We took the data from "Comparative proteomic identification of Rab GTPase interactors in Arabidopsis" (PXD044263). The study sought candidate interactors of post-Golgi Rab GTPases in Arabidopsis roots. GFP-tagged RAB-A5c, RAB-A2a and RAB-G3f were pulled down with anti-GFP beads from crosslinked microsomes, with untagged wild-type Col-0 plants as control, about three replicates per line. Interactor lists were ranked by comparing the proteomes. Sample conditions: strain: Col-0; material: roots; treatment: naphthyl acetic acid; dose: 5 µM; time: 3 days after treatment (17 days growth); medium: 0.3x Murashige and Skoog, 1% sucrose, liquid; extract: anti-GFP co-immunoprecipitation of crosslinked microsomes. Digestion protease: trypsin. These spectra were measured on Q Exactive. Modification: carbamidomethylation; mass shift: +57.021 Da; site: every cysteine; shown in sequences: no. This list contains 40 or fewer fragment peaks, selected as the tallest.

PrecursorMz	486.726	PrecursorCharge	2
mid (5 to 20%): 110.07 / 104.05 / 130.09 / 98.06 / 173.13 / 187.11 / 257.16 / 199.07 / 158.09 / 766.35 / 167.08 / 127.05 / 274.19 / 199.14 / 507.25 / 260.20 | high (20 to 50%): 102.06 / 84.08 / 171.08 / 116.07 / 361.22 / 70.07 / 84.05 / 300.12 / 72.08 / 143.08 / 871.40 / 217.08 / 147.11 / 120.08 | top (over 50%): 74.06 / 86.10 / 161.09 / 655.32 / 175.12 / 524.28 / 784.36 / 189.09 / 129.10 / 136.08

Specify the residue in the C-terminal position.
Arginine, i.e. R.

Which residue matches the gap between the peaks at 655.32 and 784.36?
The spacing of 129.04 matches glutamate (E), whose residue mass is 129.04.

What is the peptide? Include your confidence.
TSEMYSVR
Confidence: secure

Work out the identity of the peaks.
a1	74.06
a2	161.09
y5	655.32
y1	175.12
y4	524.28
y6	784.36
b2	189.09
imm Y	136.08
imm E	102.06
b2-H2O	171.08
y3	361.22
imm E-H2O	84.05
b3-H2O	300.12
imm V	72.08
y7	871.40
SE internal	217.08
imm M	104.05
SV internal	187.11
y2-NH3	257.16
SE-H2O internal	199.07
y1-NH3	158.09
y6-H2O	766.35
y2	274.19
y4-NH3	507.25

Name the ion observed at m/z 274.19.
m/z 274.19 corresponds to y2, i.e. the last 2 residues (VR), charge 1+.

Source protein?
Very-long-chain (3R)-3-hydroxyacyl-CoA dehydratase PASTICCINO 2 (PAS2, Q8VZB2), residues 167 to 174; it is shared, with other genes numbering 3.

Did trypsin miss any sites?
None were missed.

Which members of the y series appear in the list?
y1, y2, y3, y4, y5, y6 and y7.